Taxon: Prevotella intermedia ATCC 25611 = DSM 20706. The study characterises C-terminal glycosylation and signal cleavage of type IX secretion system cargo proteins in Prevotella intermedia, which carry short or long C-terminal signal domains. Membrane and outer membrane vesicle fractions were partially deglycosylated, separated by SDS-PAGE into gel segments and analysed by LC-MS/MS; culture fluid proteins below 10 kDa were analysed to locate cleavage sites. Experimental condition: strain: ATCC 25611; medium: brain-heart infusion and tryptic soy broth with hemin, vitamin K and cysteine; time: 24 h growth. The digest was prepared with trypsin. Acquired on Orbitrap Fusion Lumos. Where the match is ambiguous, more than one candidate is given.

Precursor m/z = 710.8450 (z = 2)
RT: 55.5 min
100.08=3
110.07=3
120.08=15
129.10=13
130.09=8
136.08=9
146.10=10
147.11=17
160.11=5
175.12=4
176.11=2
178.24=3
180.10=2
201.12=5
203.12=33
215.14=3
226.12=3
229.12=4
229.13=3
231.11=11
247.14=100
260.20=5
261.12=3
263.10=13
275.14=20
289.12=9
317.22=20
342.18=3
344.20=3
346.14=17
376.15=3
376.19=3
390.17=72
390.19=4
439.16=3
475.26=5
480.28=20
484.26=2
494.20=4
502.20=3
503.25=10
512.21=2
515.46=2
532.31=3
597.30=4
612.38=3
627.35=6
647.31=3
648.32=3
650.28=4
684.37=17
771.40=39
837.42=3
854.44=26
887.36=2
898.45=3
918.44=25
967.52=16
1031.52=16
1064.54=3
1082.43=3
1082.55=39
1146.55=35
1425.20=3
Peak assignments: 100.08 -> a1, 120.08 -> Imm-F, 129.10 -> y1-H2O, 130.09 -> y1-NH3, 136.08 -> Imm-Y, 147.11 -> y1, 201.12 -> int DL-CO, 229.12 -> int DL, 247.14 -> a2, 260.20 -> y2, 261.12 -> int LM[+15.9949], 263.10 -> int FD, 275.14 -> b2, 317.22 -> y3, 376.15 -> int DLM[+15.9949], 376.19 -> int FDL, 390.17 -> b3, 439.16 -> int M[+15.9949]SGF, 475.26 -> a4, 480.28 -> y4, 503.25 -> b4, 627.35 -> y5, 647.31 -> y11++, 650.28 -> b5, 684.37 -> y6, 771.40 -> y7, 854.44 -> y8-CH4SO, 918.44 -> y8, 967.52 -> y9-CH4SO, 1031.52 -> y9, 1082.55 -> y10-CH4SO, 1146.55 -> y10
Proposed sequence: [+26.0157]-TFDLM[+15.9949]SGFYGIK
Confidence in the match: 80%
Other possibilities: something else [20%]
Neutral mass: 1419.675 Da